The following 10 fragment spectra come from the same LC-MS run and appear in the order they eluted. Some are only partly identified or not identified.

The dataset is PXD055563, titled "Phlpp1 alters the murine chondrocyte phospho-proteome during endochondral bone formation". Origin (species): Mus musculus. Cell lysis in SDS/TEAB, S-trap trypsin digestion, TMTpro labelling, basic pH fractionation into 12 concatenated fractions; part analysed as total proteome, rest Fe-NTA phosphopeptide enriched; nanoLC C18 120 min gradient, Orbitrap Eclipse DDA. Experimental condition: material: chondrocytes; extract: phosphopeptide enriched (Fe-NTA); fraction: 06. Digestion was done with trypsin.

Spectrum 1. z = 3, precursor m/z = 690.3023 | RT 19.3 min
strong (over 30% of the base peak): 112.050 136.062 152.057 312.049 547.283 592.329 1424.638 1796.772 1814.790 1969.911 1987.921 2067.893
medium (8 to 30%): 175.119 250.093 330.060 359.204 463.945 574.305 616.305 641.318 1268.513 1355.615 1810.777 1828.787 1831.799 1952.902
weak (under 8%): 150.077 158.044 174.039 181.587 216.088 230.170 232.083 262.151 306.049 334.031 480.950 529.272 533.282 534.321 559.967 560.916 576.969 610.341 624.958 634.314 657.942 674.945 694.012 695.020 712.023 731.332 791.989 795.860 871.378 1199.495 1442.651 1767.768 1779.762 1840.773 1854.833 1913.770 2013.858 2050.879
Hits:
1. (tmtpro)-TQSSSC(cam)ERDS(ph)PSTSR (confidence 80%)
Fragment matches:
547.283 → y5+
1424.638 → b10-H3PO4+
175.119 → y1+
616.305 → y6-H3PO4+
1355.615 → b9+
262.151 → y2+
529.272 → y5-H2O+
534.321 → b2+
731.332 → y7-H3PO4+

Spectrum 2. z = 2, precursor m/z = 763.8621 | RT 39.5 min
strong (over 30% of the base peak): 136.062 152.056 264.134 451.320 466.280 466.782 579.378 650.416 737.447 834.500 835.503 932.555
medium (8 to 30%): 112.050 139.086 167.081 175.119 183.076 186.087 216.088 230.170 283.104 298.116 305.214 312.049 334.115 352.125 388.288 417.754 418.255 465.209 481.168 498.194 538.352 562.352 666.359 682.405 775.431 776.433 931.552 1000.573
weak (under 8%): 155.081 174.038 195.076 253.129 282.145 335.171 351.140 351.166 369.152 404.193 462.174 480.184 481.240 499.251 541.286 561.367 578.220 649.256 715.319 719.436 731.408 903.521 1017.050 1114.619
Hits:
1. (ac)-SANNS(ph)PPSAQK(tmtpro) (confidence 98%)
Fragment matches:
451.320 → y1+
579.378 → y2+
466.280 → y6++
834.500 → y5+
650.416 → y3+
737.447 → y4+
264.134 → int. PPS-H2O
931.552 → y6+
1000.573 → y7-H3PO4+
305.214 → cleaved tag
183.076 → b2-H2O+
498.194 → b5-H3PO4+
562.352 → y2-NH3+
417.754 → y5++
481.240 → int. PPSAQ
282.145 → int. PPS
1114.619 → y8-H3PO4+
561.367 → y2-H2O+
719.436 → y4-H2O+

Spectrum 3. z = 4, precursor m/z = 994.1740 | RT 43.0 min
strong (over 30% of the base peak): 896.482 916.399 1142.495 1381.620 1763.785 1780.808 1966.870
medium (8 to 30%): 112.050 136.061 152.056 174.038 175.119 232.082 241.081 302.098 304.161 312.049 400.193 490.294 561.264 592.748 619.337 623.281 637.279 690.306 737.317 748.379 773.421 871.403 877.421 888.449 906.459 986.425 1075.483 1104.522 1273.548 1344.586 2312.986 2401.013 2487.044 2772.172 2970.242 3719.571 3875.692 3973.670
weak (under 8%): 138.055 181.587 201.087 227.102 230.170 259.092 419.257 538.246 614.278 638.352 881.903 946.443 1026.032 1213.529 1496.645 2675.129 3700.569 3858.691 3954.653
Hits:
1. (tmtpro)-QRS(ph)DDESPSTSSGSSDADQRDPAAPEPEEQEER (confidence 75%)
2. (tmtpro)-QRSDDES(ph)PSTSSGSSDADQRDPAAPEPEEQEER (confidence 25%)
The fragments leave the site open.
Fragment matches for the leading candidate:
1780.808 → y15+
1381.620 → y12+
916.399 → y7+
1142.495 → y9+
1966.870 → y17+
1763.785 → y15-NH3+
175.119 → y1+
2772.172 → y26+
888.449 → b5-H3PO4+
986.425 → b5+
304.161 → y2+
2487.044 → y23+
400.193 → int. DQR
690.306 → y5+
2312.986 → y21+
592.748 → b7-H2O++
3973.670 → prec+
1104.522 → b7-H3PO4+
871.403 → b4+
561.264 → y4+
241.081 → int. EE-H2O
773.421 → b4-H3PO4+
2970.242 → y28-H2O+
302.098 → int. DAD
259.092 → int. EE
2675.129 → y25+
881.903 → y15-H2O++
227.102 → int. PE
1213.529 → y10+
1496.645 → y13+

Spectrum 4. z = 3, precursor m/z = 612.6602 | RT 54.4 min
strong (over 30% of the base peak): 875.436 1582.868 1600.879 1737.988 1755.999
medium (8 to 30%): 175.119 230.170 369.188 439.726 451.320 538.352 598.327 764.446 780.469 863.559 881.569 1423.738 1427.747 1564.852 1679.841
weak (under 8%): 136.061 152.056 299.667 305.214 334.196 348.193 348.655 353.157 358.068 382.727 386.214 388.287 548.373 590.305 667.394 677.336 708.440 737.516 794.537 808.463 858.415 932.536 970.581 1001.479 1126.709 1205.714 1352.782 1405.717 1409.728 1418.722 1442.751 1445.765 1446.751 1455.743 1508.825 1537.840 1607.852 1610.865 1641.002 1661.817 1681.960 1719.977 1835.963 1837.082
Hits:
1. (tmtpro)-K(tmtpro)GS(ph)PTSGFPNR (confidence 98%)
Fragment matches:
875.436 → y8+
863.559 → b3-H3PO4+
175.119 → y1+
369.188 → y3-NH3+
1001.479 → y10-H3PO4+
386.214 → y3+
677.336 → y6+
305.214 → cleaved tag
590.305 → y5+
1835.963 → prec+
737.516 → b1+
794.537 → b2+
858.415 → y8-NH3+
1205.714 → b7-H3PO4+
1352.782 → b8-H3PO4+

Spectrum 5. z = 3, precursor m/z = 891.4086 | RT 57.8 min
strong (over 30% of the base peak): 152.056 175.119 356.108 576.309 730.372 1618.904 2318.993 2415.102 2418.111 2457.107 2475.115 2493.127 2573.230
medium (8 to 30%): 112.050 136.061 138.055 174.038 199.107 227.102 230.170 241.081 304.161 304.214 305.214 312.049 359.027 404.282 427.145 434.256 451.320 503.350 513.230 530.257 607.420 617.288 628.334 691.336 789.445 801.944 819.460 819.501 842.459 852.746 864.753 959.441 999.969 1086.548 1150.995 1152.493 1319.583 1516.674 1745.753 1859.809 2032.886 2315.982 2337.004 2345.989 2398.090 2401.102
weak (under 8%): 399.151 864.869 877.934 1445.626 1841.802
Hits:
1. (tmtpro)-VVPDREEGS(ph)GGGGGVDEDGSLGSR (confidence 90%)
Fragment matches:
576.309 → y6+
175.119 → y1+
1859.809 → y20-H3PO4+
503.350 → b2+
305.214 → cleaved tag
2337.004 → b21-NH3+
404.282 → b1+
691.336 → y7+
999.969 → b18-H3PO4++
628.334 → b9-H3PO4++
1319.583 → y15+
877.934 → b16-H3PO4++
1445.626 → y17-H3PO4+

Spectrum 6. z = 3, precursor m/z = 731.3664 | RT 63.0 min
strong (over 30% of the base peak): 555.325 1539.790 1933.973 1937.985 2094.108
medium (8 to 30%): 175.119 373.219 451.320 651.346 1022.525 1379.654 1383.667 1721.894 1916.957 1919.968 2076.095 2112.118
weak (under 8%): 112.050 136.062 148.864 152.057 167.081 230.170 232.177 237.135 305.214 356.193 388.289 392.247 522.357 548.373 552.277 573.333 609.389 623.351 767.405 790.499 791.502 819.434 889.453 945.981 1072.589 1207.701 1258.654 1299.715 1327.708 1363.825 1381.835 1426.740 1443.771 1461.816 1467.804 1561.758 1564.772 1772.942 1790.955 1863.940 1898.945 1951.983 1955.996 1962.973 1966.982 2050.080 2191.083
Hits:
1. (tmtpro)-SC(cam)VPAPRPSAPDLS(ph)PTR (confidence 99%)
Fragment matches:
555.325 → y5-H3PO4+
1539.790 → b12+
373.219 → y3+
1721.894 → b14-H3PO4+
1022.525 → y10-H3PO4+
175.119 → y1+
651.346 → b3+
305.214 → cleaved tag
552.277 → b2+
819.434 → b5+
1072.589 → b7+
1443.771 → y14-H3PO4+
767.405 → y7-H3PO4+
623.351 → a3+
1327.708 → b10+
1299.715 → a10+
356.193 → y3-NH3+
392.247 → b1+

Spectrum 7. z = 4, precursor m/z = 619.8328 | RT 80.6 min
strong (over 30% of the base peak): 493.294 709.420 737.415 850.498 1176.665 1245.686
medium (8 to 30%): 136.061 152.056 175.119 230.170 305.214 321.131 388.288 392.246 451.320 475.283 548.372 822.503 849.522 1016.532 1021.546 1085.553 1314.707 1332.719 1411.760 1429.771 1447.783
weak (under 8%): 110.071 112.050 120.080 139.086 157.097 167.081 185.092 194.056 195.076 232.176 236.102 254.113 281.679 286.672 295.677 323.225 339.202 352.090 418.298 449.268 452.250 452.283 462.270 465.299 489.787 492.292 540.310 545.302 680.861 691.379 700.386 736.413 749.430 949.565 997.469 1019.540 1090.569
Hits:
1. (tmtpro)-STPFIVPSS(ph)PTEQGGRK(tmtpro) (confidence 85%)
2. (tmtpro)-STPFIVPS(ph)SPTEQGGRK(tmtpro) (confidence 10%)
The fragments leave the site open.
Fragment matches for the leading candidate:
737.415 → b4+
1245.686 → y9-H3PO4+
493.294 → b2+
1176.665 → y8+
850.498 → b5+
709.420 → a4+
451.320 → y1+
1332.719 → y10-H3PO4+
475.283 → b2-H2O+
305.214 → cleaved tag
1429.771 → y11-H3PO4+
392.246 → b1+
822.503 → a5+
849.522 → y5+
120.080 → Imm-F
185.092 → int. PS
157.097 → int. PS-CO
167.081 → int. PS-H2O
465.299 → a2+
540.310 → y7++
352.090 → int. PSS(ph)
949.565 → b6+
489.787 → y6++

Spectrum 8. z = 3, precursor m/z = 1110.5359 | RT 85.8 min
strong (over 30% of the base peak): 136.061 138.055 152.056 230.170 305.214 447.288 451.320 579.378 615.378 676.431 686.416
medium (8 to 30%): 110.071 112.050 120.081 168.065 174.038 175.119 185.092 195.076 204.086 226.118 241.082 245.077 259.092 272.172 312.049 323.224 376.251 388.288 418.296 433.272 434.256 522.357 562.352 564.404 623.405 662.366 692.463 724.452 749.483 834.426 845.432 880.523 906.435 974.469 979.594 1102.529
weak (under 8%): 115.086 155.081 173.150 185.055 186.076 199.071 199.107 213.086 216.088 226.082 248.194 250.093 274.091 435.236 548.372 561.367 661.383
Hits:
1. (tmtpro)-LNES(ph)DEQHQENEGTNQLVMGIQK(tmtpro) (confidence 99%)
Fragment matches:
451.320 → y1+
305.214 → cleaved tag
579.378 → y2+
880.523 → y5+
418.296 → b1+
562.352 → y2-NH3+
110.071 → Imm-H
749.483 → y4+
1102.529 → b7-H3PO4+
845.432 → b5-H3PO4+
692.463 → y3+
974.469 → b6-H3PO4+
979.594 → y6+
561.367 → y2-H2O+
661.383 → b3+

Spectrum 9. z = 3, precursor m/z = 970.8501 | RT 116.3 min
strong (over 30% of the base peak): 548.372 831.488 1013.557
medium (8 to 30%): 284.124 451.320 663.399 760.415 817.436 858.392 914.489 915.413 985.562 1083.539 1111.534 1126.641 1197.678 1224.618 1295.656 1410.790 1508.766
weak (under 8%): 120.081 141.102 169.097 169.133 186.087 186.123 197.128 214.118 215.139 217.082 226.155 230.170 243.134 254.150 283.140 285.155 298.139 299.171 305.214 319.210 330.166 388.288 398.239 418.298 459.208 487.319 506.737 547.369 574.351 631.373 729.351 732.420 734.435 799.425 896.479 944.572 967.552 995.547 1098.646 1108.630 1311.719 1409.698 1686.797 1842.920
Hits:
1. (tmtpro)-LS(ph)SGEGPVLANVSELELPADPK(tmtpro) (confidence 65%)
2. (tmtpro)-LSS(ph)GEGPVLANVSELELPADPK(tmtpro) (confidence 35%)
The fragments leave the site open.
Fragment matches for the leading candidate:
548.372 → y2+
831.488 → y5+
1013.557 → b8-H3PO4+
1111.534 → b8+
1126.641 → b9-H3PO4+
817.436 → b6-H3PO4+
1508.766 → b12+
1410.790 → b12-H3PO4+
1197.678 → b10-H3PO4+
914.489 → b7-H3PO4+
915.413 → b6+
760.415 → b5-H3PO4+
858.392 → b5+
1224.618 → b9+
451.320 → y1+
663.399 → y3+
284.124 → int. EGP
1295.656 → b10+
1083.539 → a8+
1311.719 → b11-H3PO4+
418.298 → b1+
169.133 → int. PV-CO
305.214 → cleaved tag
487.319 → b2-H3PO4+
734.435 → y4+
944.572 → y6+
243.134 → int. EL
574.351 → b3-H3PO4+
299.171 → int. LAN
217.082 → int. SE
214.118 → int. NV
330.166 → int. SEL
169.097 → int. PA
1409.698 → b11+
197.128 → int. PV
186.087 → int. AN
141.102 → int. PA-CO
631.373 → b4-H3PO4+
186.123 → int. NV-CO
254.150 → int. GPV
459.208 → int. SELE
285.155 → int. ANV
215.139 → int. EL-CO
398.239 → int. VLAN
729.351 → b4+

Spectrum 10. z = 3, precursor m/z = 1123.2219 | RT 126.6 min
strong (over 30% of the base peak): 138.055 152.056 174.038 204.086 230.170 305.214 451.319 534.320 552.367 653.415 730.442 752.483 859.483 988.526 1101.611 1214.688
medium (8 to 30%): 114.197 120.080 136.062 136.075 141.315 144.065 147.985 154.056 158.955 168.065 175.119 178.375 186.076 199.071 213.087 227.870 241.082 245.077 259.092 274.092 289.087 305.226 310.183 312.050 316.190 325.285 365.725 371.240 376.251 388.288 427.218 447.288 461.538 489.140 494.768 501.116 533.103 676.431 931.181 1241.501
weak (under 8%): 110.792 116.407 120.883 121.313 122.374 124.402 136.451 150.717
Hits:
1. (tmtpro)-AASPVEELLTMEDEGNS(ph)DMLVVTTK(tmtpro) (confidence 75%)
2. (tmtpro)-AASPVEELLT(ph)MEDEGNSDMLVVTTK(tmtpro) (confidence 20%)
The fragments leave the site open.
Fragment matches for the leading candidate:
451.319 → y1+
859.483 → b6+
988.526 → b7+
752.483 → y4+
653.415 → y3+
1101.611 → b8+
534.320 → b3+
552.367 → y2+
730.442 → b5+
305.214 → cleaved tag
1214.688 → b9+
376.251 → b1+
259.092 → int. EE
447.288 → b2+
241.082 → int. EE-H2O
245.077 → int. ED